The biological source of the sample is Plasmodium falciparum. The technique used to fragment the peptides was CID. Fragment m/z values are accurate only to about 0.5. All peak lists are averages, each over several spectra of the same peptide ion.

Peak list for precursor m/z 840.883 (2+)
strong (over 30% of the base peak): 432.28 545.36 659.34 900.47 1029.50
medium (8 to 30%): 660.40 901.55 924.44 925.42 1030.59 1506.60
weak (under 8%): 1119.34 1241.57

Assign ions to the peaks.
y3 +EQR (432.28), y4 +L (545.36), y5 +N (659.34), y7 +LQ (900.47), y8 +E (1029.50), b12 (1506.60), y10-H3PO4 (1241.57), b8-H3PO4 (924.44), b9-NH3 (1119.34), y5 M+1 (660.40), y7 M+1 (901.55), b8-H3PO4 M+1 (925.42), y8 M+1 (1030.59)

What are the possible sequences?
NINT(+79.97)EELQNLEQR (confidence 99%)

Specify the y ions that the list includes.
y3, y4, y5, y7 and y8.